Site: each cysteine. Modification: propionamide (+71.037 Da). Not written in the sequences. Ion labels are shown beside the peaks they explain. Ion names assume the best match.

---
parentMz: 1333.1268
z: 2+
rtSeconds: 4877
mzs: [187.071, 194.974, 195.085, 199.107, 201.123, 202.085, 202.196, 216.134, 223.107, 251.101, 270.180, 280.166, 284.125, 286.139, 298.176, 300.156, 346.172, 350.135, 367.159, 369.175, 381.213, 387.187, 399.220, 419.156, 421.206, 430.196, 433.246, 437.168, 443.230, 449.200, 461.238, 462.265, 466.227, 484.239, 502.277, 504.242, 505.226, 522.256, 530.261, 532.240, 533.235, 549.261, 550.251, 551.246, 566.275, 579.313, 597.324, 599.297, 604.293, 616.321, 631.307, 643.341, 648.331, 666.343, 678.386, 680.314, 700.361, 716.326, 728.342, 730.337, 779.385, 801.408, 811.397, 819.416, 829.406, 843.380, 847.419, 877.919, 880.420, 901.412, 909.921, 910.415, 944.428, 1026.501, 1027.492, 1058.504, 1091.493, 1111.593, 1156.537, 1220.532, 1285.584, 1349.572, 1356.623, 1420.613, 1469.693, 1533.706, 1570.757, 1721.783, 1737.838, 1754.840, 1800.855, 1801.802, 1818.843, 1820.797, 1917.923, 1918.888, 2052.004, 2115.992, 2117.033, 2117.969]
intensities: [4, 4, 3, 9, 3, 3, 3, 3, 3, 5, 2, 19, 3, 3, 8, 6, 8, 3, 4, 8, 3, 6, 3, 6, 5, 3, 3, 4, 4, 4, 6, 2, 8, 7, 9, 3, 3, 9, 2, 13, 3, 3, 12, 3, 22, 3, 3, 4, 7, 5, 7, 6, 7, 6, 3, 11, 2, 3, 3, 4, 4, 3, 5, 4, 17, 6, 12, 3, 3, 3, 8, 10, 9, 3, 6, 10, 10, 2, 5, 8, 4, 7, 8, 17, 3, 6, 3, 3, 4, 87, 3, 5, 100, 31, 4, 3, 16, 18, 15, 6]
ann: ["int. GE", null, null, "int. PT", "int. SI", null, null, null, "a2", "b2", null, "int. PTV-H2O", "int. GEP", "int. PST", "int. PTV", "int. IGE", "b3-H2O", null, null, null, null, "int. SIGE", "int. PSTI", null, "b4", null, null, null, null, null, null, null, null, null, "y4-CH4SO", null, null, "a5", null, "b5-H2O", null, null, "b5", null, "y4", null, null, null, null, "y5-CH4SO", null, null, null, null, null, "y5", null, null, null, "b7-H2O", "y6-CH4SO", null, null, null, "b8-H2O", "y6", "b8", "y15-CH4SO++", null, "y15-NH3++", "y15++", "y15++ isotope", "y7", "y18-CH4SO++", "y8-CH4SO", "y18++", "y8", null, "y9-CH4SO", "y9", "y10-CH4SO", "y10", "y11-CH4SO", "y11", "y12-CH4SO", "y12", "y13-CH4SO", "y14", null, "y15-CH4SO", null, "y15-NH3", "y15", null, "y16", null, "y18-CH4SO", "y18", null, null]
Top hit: YSIGEPTVPSTIAEEFTYNPFM(ox)R (99%)
Molecular formula: C121H177N27O39S; Mass error: -1.0 ppm; Matched intensity: 70%; Bonds covered: 15 of 22; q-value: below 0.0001; From protein: Hydroxyacylglutathione hydrolase, mitochondrial (HAGH, Q3B7M2); Order not fixed by the main ion series: Y1-S2, I3-G4, P6-T7, S10-T11, P20-R23

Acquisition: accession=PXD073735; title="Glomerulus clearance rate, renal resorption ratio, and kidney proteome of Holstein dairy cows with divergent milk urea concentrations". The sample is from Bos taurus. Recorded for this sample: strain: German Holstein; material: kidney cortex and medulla; medium: total mixed ration, 15% crude protein. Cleaved with trypsin. Acquired on Q Exactive HF.